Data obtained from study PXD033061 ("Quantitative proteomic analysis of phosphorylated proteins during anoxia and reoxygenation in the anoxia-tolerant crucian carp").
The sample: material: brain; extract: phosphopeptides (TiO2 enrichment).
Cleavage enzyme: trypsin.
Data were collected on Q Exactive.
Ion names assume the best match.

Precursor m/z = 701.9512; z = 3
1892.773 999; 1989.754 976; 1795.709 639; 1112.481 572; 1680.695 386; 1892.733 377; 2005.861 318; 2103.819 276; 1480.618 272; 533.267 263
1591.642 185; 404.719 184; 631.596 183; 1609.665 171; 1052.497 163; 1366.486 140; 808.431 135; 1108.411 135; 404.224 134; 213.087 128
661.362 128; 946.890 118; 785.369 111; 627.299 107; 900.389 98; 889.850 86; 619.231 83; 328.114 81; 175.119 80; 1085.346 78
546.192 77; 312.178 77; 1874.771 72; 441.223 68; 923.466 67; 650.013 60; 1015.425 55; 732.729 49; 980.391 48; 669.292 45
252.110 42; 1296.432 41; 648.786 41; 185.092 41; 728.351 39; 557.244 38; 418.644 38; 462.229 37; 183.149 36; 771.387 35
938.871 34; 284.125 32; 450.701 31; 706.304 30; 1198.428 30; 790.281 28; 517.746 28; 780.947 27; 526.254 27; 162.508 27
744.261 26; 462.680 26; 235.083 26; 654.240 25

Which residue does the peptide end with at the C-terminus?
R = arginine.

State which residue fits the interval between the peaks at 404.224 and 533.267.
Gap 129.043: glutamate (E), residue mass 129.043.

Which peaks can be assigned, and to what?
y1 (175.12), a2 (183.15), int. PD-CO (185.09), int. PD (213.09), int. PDA (284.13), y3 (404.22), y6++ (404.72), y7++ (462.23), y8-H2O++ (517.75), b5 (526.25), y4 (533.27), y10++ (648.79), y5 (661.36), precursor-H3PO4+++ (669.29), y11++ (706.30), y6 (808.43), y14++ (889.85), y7 (923.47), y16-H3PO4++ (946.89), y8 (1052.50), b11-H3PO4 (1198.43), b11 (1296.43), y12-H3PO4 (1480.62), y13-H3PO4 (1609.67), y14-H3PO4 (1680.70), y15-H3PO4 (1795.71), y16-H3PO4 (1892.77)

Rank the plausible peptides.
LPDAES(ph)DEDEDFKEQTR (high)

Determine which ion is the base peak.
Assignment for m/z 1892.773: y16-H3PO4, i.e. the last 16 residues (PDAESDEDEDFKEQTR), charge 1+ after loss of phosphoric acid.

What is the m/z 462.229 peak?
At m/z 462.229 the ion is y7++, which denotes the last 7 residues (DFKEQTR), charge 2+.